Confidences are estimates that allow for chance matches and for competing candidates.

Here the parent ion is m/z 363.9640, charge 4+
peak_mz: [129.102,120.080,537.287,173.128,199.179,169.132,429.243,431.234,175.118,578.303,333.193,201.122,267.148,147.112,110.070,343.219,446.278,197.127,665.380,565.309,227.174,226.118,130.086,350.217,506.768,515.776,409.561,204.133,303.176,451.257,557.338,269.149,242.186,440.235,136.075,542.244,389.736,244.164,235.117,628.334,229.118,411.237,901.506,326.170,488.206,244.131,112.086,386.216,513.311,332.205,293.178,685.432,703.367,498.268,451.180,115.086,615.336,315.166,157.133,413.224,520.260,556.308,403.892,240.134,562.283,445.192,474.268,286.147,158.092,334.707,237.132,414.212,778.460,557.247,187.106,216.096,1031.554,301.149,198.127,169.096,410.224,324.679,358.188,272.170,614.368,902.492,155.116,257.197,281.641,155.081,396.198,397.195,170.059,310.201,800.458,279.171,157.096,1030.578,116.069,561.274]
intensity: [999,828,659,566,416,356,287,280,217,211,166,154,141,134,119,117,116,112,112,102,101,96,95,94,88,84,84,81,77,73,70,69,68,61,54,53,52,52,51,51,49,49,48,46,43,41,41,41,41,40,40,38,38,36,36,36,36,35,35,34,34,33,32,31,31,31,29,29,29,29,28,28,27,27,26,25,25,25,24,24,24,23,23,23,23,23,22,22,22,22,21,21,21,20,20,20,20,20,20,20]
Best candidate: ILPVETDKKPQGK (99%)
Bond coverage: 10 of 12; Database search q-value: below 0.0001; Taxon: Homo sapiens; Observed mass: 1451.827 Da
Annotated peaks: 147.112 y1 | 204.133 y2 | 429.243 y4 | 557.338 y5 | 279.171 y5^2 | 685.432 y6 | 343.219 y6^2 | 800.458 y7 | 901.506 y8 | 451.257 y8^2 | 515.776 y9^2 | 565.309 y10^2 | 409.561 y11^3 | 227.174 b2 | 129.102 y1-H2O | 130.086 y1-NH3 | 187.106 y2-NH3 | 315.166 y3-NH3 | 334.707 y6-NH3^2 | 506.768 y9-H2O^2 | 556.308 y10-H2O^2 | 199.179 a2 | 326.170 internal-PVE | 445.192 internal-VETD | 542.244 internal-PVETD
Likely interfering peptide: SLLLKPHQR, charge 3, m/z 364.56; its peaks: 175.118 y1 | 201.122 b2 | 303.176 y2 | 440.235 y3 | 537.287 y4 | 665.380 y5 | 778.460 y6

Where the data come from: The sample was obtained from Homo sapiens. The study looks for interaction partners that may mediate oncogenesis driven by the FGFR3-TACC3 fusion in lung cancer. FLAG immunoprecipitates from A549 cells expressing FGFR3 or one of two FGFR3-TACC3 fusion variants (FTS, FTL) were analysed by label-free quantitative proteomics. Sample conditions: strain: A549; material: cell lysate immunoprecipitate; extract: anti-FLAG immunoprecipitation. Proteolytic enzyme: trypsin. MS instrument: Orbitrap Exploris 480 | fragmentation: HCD.